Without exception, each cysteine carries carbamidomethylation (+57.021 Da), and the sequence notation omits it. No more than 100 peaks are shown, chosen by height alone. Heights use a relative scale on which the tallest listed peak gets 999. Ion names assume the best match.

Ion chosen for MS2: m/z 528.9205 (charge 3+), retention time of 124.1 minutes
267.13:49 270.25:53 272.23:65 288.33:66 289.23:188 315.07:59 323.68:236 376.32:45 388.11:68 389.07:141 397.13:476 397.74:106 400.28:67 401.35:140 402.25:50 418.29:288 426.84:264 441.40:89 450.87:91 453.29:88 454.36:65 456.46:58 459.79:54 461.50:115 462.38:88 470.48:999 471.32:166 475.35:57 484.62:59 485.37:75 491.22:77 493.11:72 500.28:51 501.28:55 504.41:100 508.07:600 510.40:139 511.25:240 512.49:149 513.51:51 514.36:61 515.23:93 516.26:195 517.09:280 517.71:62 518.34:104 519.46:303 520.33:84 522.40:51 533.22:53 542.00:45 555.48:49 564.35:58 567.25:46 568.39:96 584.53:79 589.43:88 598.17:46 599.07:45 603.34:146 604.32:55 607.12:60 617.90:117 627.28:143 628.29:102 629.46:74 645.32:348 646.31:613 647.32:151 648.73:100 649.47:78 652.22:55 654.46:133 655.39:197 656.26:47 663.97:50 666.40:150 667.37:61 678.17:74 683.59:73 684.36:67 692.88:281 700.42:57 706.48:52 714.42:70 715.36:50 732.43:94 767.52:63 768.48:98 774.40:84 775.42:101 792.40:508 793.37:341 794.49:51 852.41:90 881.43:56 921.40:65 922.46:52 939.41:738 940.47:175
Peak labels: 289.23 (y2) | 418.29 (y3) | 533.22 (y4) | 646.31 (y5) | 692.88 (y11++) | 645.32 (b6) | 792.40 (b7) | 939.41 (b8) | 470.48 (b8++) | 648.73 (b11++) | 516.26 (y4-NH3) | 774.40 (b7-H2O) | 397.13 (y6++ or b7++) | 515.23 (b5-NH3 or y4-H2O) | 647.32 (y5 13C)
Best hit: SINCGLFFLDENR
Match probability: 0.99
PTMs: only the fixed ones; Theoretical neutral mass: 1583.7402 Da; Precursor error: -0.4 ppm; Intensity explained: 37%; Precursor neutral mass: 1583.740 Da

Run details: Sample from Magallana gigas. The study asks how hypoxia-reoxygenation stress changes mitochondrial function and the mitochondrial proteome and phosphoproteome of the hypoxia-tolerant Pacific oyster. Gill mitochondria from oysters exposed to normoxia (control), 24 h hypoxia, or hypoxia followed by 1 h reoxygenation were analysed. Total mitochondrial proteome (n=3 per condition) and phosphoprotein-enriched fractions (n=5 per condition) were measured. Experimental condition: material: gill mitochondria; extract: phosphoprotein-enriched mitochondrial proteins. Proteins were cut into peptides with trypsin. How were the ions fragmented? By CID. MS2 resolution: low (0.5 m/z tolerance).